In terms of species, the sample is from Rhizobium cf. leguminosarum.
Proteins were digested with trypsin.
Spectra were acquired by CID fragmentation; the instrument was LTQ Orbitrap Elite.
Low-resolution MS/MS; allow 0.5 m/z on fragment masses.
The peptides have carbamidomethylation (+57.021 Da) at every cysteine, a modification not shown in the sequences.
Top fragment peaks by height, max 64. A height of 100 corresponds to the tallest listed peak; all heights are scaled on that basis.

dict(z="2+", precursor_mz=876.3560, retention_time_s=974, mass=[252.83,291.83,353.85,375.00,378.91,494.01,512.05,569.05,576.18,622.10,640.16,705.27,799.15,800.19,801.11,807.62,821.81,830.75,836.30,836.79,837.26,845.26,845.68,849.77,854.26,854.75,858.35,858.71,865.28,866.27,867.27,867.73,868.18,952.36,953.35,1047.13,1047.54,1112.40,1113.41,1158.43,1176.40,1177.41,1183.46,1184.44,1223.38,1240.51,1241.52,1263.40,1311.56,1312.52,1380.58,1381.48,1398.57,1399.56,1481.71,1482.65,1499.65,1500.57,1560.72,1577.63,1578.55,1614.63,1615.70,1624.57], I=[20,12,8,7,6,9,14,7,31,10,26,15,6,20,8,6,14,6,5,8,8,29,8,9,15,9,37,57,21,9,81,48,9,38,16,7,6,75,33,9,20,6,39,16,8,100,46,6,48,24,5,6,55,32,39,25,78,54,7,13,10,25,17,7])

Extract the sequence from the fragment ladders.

With a charge of 2+, the precursor at m/z 876.3560 amounts to 1750.697 Da as a neutral molecule.

The y ions, taken from the C-terminus, build up from water plus a proton (19.018):
y(n) 375.00: +355.98 = an unassigned stretch
y(n) 576.18: +201.18 = tentatively N + S, order unknown
y(n) 705.27: +129.09 = E
y(n) 865.28: +160.01 = C(+57.02)
y(n) 952.36: +87.08 = S
y(n) 1112.40: +160.04 = C(+57.02)
y(n) 1183.46: +71.06 = A
y(n) 1240.51: +57.05 = G
y(n) 1311.56: +71.05 = A
y(n) 1398.57: +87.01 = S
y(n) 1499.65: +101.08 = T
y(n) 1614.63: +114.98 = D
Last y ion to MH+: 137.07 = H

b ions read from the N-terminal end; the starting point is a proton (1.007):
b2 252.83: +251.82 = tentatively D + H, order unknown
b3 353.85: +101.02 = T
b5 512.05: +158.20 = tentatively A + S, or G + T, order unknown
b6 569.05: +57.00 = G
b7 640.16: +71.11 = A
b8 800.19: +160.03 = C(+57.02)
b10 1047.13: +246.94 = tentatively C(+57.02) + S, order unknown
b11 1176.40: +129.27 = E
b12 1263.40: +87.00 = S
b(n) 1577.63: +314.23 = tentatively K/Q + W, order unknown
Remaining mass between the last b ion and MH+ - H2O: 156.06 = R

Across the two ladders, b 1263.40 to the complement of y 375.00: 114.31 = N
Across the two ladders, b 1577.63 to the complement of y 375.00: 199.92 = tentatively A + E, or L/I + S, or T + V, order unknown

Sequence with mass gaps: HDTSAGACSCESN[199.92 Da]R.

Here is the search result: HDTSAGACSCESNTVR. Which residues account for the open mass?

199.92 = TV (calculated 200.116)
Calculated mass 1750.700 Da; observed 1750.697 Da.

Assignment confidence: 0.99
Assignments: 252.83 [b2] | 353.85 [b3] | 375.00 [y3] | 494.01 [b5-H2O] | 512.05 [b5] | 569.05 [b6] | 576.18 [y5] | 622.10 [b7-H2O] | 640.16 [b7] | 705.27 [y6] | 800.19 [b8] | 801.11 [b8 M+1] | 865.28 [y7] | 866.27 [y7 M+1] | 867.27 [prec-H2O^2+] | 952.36 [y8] | 953.35 [y8 M+1] | 1047.13 [b10] | 1112.40 [y9] | 1113.41 [y9 M+1] | 1158.43 [b11-H2O] | 1176.40 [b11] | 1177.41 [b11 M+1] | 1183.46 [y10] | 1184.44 [y10 M+1] | 1223.38 [y11-NH3] | 1240.51 [y11] | 1241.52 [y11 M+1] | 1263.40 [b12] | 1311.56 [y12] | 1312.52 [y12 M+1] | 1380.58 [y13-H2O] | 1381.48 [y13-NH3] | 1398.57 [y13] | 1399.56 [y13 M+1] | 1499.65 [y14] | 1500.57 [y14 M+1] | 1560.72 [b15-NH3] | 1577.63 [b15] | 1578.55 [b15 M+1] | 1614.63 [y15] | 1615.70 [y15 M+1]